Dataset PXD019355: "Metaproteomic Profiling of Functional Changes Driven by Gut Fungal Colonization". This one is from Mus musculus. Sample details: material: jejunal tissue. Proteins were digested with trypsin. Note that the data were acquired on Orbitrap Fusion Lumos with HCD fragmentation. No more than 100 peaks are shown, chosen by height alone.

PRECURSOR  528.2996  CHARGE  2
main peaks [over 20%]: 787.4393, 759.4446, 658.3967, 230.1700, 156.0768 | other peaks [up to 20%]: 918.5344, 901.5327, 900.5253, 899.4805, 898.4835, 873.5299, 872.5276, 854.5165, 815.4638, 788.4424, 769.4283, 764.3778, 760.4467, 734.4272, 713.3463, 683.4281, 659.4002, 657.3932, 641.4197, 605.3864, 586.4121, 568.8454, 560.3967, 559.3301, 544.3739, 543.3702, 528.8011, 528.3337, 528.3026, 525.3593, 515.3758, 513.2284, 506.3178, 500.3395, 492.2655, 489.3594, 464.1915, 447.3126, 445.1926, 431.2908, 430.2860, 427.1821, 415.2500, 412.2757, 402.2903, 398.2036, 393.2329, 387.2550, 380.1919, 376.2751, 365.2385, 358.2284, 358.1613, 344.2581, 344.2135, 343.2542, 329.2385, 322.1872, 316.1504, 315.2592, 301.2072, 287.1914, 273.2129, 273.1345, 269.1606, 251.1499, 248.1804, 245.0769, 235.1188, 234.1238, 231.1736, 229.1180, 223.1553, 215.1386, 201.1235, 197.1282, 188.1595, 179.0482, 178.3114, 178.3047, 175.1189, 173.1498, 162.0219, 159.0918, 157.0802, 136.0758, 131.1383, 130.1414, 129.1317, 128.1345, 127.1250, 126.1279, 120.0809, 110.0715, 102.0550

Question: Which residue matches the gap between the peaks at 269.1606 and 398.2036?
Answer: Subtraction gives 129.0430, which matches the residue mass of glutamate (E) (129.0426).

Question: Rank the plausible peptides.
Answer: (tmt)-LSLDELH - 0.99

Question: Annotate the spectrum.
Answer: 156.08 is y1 | 269.16 is y2 | 398.20 is y3 | 513.23 is y4 | 713.35 is y6 | 343.25 is b1 | 430.29 is b2 | 543.37 is b3 | 658.40 is b4 | 787.44 is b5 | 900.53 is b6 | 251.15 is y2-H2O | 380.19 is y3-H2O | 412.28 is b2-H2O | 525.36 is b3-H2O | 769.43 is b5-H2O | 315.26 is a1 | 402.29 is a2 | 515.38 is a3 | 759.44 is a5 | 872.53 is a6 | 528.30 is prec²⁺ | 201.12 is internal-SL | 229.12 is internal-LD | 245.08 is internal-DE | 316.15 is internal-SLD | 358.16 is internal-LDE | 445.19 is internal-SLDE | 102.06 is imm. E | 110.07 is imm. H | 230.17 is cleaved tag | 126.13 is tag reporter | 127.13 is tag reporter | 128.13 is tag reporter | 129.13 is tag reporter | 130.14 is tag reporter | 131.14 is tag reporter | 157.08 is y1 M+1 | 231.17 is cleaved tag M+1 | 344.26 is b1 M+1 | 431.29 is b2 M+1 | 528.80 is prec²⁺ M+1 | 544.37 is b3 M+1 | 659.40 is b4 M+1 | 760.45 is a5 M+1 | 788.44 is b5 M+1 | 873.53 is a6 M+1 | 901.53 is b6 M+1

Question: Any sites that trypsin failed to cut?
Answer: No missed cleavages.

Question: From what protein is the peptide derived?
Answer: Sodium/potassium-transporting ATPase subunit alpha-1 (Atp1a1, Q8VDN2), residues 46 to 52.

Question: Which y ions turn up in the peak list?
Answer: y1, y2, y3, y4 and y6.

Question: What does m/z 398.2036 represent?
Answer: m/z 398.2036 is labelled y3, which refers to the last 3 residues (ELH), charge 1+.